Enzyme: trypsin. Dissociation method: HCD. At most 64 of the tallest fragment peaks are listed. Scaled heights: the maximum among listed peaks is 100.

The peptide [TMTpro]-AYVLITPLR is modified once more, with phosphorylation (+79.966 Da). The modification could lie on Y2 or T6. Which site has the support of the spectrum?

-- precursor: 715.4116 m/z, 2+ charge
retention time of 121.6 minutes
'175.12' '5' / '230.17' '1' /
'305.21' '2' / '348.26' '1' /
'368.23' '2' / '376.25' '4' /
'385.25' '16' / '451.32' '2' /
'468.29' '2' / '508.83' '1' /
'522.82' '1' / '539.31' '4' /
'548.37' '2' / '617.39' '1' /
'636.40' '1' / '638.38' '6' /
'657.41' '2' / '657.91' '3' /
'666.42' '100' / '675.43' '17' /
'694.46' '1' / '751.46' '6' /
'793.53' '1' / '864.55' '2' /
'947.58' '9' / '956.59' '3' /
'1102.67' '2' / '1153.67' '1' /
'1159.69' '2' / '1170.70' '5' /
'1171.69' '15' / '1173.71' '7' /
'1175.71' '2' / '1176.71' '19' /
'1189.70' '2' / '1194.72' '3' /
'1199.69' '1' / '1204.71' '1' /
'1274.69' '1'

Judged by b2 at 539.31, b3 at 638.38 and b4 at 751.46, the fit is to T6 and not to Y2. The site turns out to be T6: [TMTpro]-AYVLIT[Phospho]PLR.

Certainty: firm
Peak labels:
| m/z | ion |
|---|---|
| 666.42 | precursor-H3PO4++ |
| 385.25 | y3 |
| 947.58 | b6-H3PO4 |
| 751.46 | b4 |
| 638.38 | b3 |
| 175.12 | y1 |
| 539.31 | b2 |
| 376.25 | b1 |
| 956.59 | y8-H3PO4 |
| 468.29 | y4-H3PO4 |
| 864.55 | b5 |
| 305.21 | cleaved tag |
| 368.23 | y3-NH3 |
| 694.46 | y6-H3PO4 |
| 793.53 | y7-H3PO4 |
| 348.26 | a1 |